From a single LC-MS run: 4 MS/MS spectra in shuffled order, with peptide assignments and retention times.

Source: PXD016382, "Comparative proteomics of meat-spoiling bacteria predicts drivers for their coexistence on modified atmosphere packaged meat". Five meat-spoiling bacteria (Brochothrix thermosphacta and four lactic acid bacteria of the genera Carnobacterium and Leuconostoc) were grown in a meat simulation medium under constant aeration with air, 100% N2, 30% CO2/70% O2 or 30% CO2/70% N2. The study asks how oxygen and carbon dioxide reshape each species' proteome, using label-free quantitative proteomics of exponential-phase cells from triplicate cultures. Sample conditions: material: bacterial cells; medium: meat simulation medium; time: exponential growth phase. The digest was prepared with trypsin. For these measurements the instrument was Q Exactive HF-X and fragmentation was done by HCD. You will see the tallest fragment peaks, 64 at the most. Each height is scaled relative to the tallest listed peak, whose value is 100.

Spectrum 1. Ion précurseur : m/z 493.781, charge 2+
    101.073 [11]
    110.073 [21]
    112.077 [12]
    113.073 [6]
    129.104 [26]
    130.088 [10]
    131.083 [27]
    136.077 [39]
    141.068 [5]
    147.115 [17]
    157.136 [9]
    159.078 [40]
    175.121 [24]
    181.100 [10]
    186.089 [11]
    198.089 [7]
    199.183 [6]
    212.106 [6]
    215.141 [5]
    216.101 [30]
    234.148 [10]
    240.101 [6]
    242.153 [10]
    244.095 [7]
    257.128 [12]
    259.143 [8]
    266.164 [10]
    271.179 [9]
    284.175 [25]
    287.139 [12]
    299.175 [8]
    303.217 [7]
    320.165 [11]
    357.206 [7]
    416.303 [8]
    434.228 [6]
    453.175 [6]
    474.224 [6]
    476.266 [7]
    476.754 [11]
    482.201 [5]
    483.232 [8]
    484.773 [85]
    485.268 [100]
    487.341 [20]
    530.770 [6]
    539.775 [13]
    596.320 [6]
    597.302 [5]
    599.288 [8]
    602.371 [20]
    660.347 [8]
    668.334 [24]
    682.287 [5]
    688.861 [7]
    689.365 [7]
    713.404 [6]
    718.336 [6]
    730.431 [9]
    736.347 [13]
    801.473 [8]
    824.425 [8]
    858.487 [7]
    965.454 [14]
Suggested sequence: QGAQDALKR
Confidence: very high
Annotation: 101.073 = a1; 175.121 = y1; 186.089 = b2; 240.101 = b3-NH3; 257.128 = b3; 303.217 = y2; 357.206 = y6-NH3 2+; 416.303 = y3; 482.201 = b5-H2O; 484.773 = p-H2O 2+; 485.268 = p-NH3 2+; 487.341 = y4; 602.371 = y5; 713.404 = y6-NH3; 730.431 = y6; 801.473 = y7; 858.487 = y8
Recorded at 26.6 min

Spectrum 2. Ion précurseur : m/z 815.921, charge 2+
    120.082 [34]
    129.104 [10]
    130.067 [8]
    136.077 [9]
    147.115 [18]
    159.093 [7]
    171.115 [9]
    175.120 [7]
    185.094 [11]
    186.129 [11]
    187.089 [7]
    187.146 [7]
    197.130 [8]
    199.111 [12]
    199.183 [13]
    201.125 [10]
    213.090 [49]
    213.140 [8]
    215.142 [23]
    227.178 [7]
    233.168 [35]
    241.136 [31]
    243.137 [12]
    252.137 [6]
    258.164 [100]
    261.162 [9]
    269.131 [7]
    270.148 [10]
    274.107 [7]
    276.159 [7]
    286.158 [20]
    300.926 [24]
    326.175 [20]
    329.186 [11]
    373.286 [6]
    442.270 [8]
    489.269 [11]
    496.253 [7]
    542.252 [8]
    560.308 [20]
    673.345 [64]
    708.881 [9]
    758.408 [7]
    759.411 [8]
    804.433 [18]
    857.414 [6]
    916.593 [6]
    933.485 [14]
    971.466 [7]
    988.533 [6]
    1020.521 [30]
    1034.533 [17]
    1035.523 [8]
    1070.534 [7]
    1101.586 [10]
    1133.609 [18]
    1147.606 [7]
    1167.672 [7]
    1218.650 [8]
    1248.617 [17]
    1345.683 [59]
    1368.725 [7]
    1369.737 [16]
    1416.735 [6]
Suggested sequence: WVPDLSEMLANVEK
Confidence: very high
Annotation: 129.104 = y1-H2O; 147.115 = y1; 159.093 = immonium W; 185.094 = int(PD-CO); 197.130 = int(VP); 201.125 = int(LS); 213.090 = int(PD); 258.164 = a2; 276.159 = y2; 286.158 = b2; 326.175 = int(PDL); 489.269 = y4; 542.252 = int(PDLSE); 560.308 = y5; 673.345 = y12 2+; 804.433 = y7; 933.485 = y8; 1020.521 = y9; 1133.609 = y10; 1248.617 = y11; 1345.683 = y12
Recorded at 63.8 min

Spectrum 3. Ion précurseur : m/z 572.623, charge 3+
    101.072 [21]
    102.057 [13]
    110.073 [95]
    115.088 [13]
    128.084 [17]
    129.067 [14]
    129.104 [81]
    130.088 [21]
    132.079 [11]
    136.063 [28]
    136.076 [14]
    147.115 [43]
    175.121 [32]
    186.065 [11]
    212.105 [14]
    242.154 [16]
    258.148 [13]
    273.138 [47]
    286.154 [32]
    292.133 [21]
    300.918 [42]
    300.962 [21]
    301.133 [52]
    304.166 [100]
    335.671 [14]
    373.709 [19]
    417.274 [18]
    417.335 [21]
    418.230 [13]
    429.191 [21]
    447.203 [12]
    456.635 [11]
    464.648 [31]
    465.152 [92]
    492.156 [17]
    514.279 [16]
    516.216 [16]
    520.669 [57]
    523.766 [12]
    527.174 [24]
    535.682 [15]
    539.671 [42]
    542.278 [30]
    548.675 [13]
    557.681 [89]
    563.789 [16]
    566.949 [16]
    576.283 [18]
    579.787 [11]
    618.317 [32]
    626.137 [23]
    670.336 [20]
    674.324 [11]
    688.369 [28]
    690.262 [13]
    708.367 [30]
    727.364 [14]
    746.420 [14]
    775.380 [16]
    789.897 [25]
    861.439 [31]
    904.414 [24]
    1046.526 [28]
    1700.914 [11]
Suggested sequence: HYGALQGQN(+0.98)KAEAAEK
Confidence: very high
Annotation: 101.072 = immonium Q; 102.057 = immonium E; 110.073 = immonium H; 129.104 = y1-H2O; 130.088 = y1-NH3; 136.076 = immonium Y; 147.115 = y1; 242.154 = int(GAL); 258.148 = y2-H2O; 273.138 = a2; 292.133 = int(YGA); 301.133 = b2; 335.671 = b6 2+; 373.709 = y7 2+; 418.230 = y4; 429.191 = b4; 514.279 = a5; 523.766 = y10 2+; 542.278 = b5; 566.949 = p-NH3 3+; 576.283 = b11-H2O 2+; 618.317 = y6; 670.336 = b6; 708.367 = y14 2+; 727.364 = b7; 746.420 = y7; 789.897 = y15 2+; 861.439 = y8; 1046.526 = y10
Recorded at 24.6 min

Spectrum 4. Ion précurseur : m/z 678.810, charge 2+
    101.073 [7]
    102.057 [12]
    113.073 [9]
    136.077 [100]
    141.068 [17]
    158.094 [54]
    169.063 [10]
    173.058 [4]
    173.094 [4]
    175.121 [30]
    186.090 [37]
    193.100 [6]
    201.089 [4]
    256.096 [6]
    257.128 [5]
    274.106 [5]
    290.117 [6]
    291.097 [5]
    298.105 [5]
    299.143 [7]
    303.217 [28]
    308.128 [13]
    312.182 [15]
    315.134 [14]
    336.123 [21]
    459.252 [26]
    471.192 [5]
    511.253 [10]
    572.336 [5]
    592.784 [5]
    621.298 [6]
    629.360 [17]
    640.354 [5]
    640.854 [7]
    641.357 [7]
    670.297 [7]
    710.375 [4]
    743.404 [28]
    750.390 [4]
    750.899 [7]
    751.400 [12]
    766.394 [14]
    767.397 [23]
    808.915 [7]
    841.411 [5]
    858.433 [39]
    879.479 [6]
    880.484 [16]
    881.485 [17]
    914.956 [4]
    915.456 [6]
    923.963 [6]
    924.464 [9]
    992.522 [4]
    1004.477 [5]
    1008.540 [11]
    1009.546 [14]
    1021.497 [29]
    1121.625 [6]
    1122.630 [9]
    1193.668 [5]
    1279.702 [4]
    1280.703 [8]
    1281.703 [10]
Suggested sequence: N(+0.98)GYYDNGIFHR
Confidence: very high
Annotation: 136.077 = immonium Y; 158.094 = y1-NH3; 173.058 = b2; 175.121 = y1; 308.128 = a3; 312.182 = y2; 336.123 = b3; 459.252 = y3; 511.253 = y8 2+; 572.336 = y4; 592.784 = y9 2+; 621.298 = y10 2+; 629.360 = y5; 670.297 = p-NH3 2+; 743.404 = y6; 841.411 = y7-NH3; 858.433 = y7; 1004.477 = y8-NH3; 1021.497 = y8
Recorded at 43.2 min